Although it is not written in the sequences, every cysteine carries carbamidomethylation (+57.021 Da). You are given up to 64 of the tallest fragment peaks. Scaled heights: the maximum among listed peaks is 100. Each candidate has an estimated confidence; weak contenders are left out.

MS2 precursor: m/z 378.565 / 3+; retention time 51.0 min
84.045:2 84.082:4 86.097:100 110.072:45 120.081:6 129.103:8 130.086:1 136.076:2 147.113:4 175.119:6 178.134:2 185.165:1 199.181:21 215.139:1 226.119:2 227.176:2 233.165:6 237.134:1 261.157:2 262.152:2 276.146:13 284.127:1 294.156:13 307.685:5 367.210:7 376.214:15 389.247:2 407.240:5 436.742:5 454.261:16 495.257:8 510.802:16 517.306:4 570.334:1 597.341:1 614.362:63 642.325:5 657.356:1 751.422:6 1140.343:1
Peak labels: 175.119 -> y1 | 389.247 -> y3 | 517.306 -> y4 | 614.362 -> y5 | 307.685 -> y5 2+ | 751.422 -> y6 | 376.214 -> y6 2+ | 454.261 -> y8 2+ | 510.802 -> y9 2+ | 227.176 -> b2 | 597.341 -> y5-NH3 | 367.210 -> y6-H2O 2+ | 199.181 -> a2 | 215.139 -> internal-TL | 226.119 -> internal-PQ | 237.134 -> internal-VH | 294.156 -> internal-GVH | 407.240 -> internal-LGVH | 84.045 -> imm(Q-NH3) | 86.097 -> imm(L/I) | 110.072 -> imm(H)
Leading candidate: ILGVHPQTLR (0.99)
Mods: none; Chemical formula: C51H88N16O13; Theoretical neutral mass: 1132.6717 Da; Matched intensity: 82%; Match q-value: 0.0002

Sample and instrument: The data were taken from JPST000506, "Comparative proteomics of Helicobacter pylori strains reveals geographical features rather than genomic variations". Bacterial cell lysates digested with trypsin, with phosphopeptide analysis; LC-MS/MS on Q Exactive and TripleTOF 5600 instruments. Recorded for this sample: organism: Helicobacter pylori. Protease: trypsin.